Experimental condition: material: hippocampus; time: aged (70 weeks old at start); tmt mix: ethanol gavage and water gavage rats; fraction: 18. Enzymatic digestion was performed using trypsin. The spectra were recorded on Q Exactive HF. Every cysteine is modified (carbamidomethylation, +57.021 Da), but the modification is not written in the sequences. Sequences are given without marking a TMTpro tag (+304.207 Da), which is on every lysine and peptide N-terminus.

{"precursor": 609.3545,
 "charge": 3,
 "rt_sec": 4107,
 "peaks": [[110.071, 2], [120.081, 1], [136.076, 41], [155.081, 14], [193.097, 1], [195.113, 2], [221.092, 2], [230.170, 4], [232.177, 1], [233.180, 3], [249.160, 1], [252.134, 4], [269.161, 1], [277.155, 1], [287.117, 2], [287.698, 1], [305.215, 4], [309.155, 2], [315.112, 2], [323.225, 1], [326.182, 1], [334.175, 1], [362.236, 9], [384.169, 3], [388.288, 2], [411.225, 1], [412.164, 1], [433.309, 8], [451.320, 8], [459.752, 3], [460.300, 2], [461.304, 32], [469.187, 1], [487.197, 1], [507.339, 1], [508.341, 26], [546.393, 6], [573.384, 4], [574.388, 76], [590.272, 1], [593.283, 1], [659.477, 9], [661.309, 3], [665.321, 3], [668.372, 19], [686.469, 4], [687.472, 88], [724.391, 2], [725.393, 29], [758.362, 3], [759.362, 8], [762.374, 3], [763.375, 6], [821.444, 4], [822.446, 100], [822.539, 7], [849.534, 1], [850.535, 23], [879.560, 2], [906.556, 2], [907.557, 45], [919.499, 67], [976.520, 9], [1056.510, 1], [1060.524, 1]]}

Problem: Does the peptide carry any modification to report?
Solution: No, none.

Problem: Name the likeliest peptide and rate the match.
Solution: GVLLYGPPGCGK
Conf.: firm

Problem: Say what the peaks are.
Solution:
451.32	y1
508.34	y2
668.37	y3
725.39	y4
822.45	y5
919.50	y6
976.52	y7
362.24	b1
461.30	b2
574.39	b3
687.47	b4
850.54	b5
907.56	b6
433.31	a2
546.39	a3
659.48	a4
822.54	a5
879.56	a6
155.08	internal GP
193.10	internal YG-CO
195.11	internal PP
221.09	internal YG
249.16	internal LY-CO
252.13	internal GPP
277.16	internal LY
309.16	internal GPPG
315.11	internal PGC
334.18	internal LYG
412.16	internal PPGC
469.19	internal PPGCG
136.08	Imm-Y
305.22	intact tag